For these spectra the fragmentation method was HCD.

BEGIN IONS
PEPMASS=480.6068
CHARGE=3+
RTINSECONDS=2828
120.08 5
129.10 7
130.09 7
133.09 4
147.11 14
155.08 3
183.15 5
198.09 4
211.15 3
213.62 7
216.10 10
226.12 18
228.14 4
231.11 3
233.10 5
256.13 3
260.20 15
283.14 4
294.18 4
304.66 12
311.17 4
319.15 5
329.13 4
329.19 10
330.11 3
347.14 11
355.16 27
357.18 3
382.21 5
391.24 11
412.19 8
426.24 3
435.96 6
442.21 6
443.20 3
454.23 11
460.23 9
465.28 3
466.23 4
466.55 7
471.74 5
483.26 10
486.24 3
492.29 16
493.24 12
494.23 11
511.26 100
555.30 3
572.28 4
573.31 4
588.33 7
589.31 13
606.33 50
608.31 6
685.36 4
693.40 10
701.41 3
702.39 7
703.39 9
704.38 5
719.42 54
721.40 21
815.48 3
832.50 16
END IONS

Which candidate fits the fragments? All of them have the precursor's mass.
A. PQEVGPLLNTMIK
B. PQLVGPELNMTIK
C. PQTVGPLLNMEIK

Option A. Matched b and y ions by option: 14 for A, 7 for B and 6 for C.

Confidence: firm
Peak assignments: y1-H2O+ 129.10, y1-NH3+ 130.09, y1+ 147.11, int GP 155.08, int PL-CO 183.15, int NT-H2O 198.09, int PL 211.15, int NT 216.10, b2+ 226.12, int LN 228.14, int TM 233.10, y2+ 260.20, int LNT-H2O 311.17, int NTM-H2O 329.13, int LNT 329.19, int NTM 347.14, b3+ 355.16, int QEV 357.18, y3+ 391.24, a4+ 426.24, b4+ 454.23, int LNTM 460.23, y8++ 465.28, a5+ 483.26, y4+ 492.29, b5-NH3+ 494.23, b5+ 511.26, y5-H2O+ 588.33, y5-NH3+ 589.31, y5+ 606.33, b6+ 608.31, a7+ 693.40, y6-H2O+ 701.41, y6-NH3+ 702.39, b7-H2O+ 703.39, y6+ 719.42, b7+ 721.40, y7-NH3+ 815.48, y7+ 832.50